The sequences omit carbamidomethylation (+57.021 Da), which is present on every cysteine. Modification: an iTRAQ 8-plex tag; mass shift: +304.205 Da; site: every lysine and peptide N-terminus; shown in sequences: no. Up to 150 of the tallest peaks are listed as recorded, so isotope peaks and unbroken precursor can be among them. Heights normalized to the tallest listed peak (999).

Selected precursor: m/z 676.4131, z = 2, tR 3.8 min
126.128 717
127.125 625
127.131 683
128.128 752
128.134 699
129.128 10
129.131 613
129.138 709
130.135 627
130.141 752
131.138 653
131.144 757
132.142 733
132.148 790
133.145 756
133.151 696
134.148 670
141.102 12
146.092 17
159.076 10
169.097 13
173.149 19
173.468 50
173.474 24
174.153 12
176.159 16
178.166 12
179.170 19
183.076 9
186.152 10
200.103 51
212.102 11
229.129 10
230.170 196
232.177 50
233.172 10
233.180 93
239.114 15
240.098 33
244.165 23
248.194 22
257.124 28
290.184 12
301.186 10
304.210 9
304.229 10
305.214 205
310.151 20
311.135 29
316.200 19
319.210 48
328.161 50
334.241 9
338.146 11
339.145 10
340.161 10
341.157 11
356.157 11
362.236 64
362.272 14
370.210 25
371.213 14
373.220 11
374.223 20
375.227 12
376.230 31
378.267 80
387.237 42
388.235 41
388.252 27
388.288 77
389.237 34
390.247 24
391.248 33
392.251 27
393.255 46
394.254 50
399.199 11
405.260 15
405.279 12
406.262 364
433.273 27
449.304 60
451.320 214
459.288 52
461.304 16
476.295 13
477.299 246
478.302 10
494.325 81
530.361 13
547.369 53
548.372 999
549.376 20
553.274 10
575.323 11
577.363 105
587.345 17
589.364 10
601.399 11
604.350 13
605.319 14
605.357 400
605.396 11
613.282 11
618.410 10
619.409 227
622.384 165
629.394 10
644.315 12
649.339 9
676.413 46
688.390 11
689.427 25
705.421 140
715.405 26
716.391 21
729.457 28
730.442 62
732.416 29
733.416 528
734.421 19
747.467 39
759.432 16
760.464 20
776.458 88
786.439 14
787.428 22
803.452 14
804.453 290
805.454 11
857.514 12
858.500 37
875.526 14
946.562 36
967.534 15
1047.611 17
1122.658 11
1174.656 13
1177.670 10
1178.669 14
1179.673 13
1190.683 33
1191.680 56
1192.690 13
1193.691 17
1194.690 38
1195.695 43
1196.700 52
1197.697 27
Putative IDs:
* TAQQAPK, 99%
Error: +2.6 ppm | Matched intensity: 25% | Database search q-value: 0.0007 | Species: Saccharomyces cerevisiae | Observed mass: 1350.812 Da | Order not shown by the fragments: none
Explained peaks:
* 548.372 = y2
* 733.416 = b4
* 605.357 = b3
* 406.262 = b1
* 804.453 = b5
* 477.299 = b2
* 619.409 = y3
* 451.320 = y1
* 305.214 = intact tag
* 705.421 = a4
* 577.363 = a3
* 776.458 = a5
* 378.267 = a1
* 730.442 = y4-NH3
* 449.304 = a2
* 459.288 = b2-H2O
* 328.161 = internal-AQQ
* 676.413 = prec 2+
* 747.467 = y4
* 858.500 = y5-NH3
* 946.562 = y6
* 729.457 = y4-H2O
* 715.405 = b4-H2O
* 787.428 = b5-NH3
* 716.391 = b4-NH3
* 549.376 = y2 M+1
* 734.421 = b4 M+1
* 587.345 = b3-H2O
* 875.526 = y5
* 786.439 = b5-H2O
* 530.361 = y2-H2O
* 601.399 = y3-H2O
* 399.199 = internal-AQQA
* 805.454 = b5 M+1
* 478.302 = b2 M+1

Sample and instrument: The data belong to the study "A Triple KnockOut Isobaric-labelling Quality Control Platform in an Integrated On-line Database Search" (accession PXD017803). Origin (species): Saccharomyces cerevisiae. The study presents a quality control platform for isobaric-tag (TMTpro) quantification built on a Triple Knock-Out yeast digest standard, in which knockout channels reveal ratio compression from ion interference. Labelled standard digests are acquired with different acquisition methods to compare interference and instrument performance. Protein digestion was performed with trypsin. Peptide fragmentation: HCD.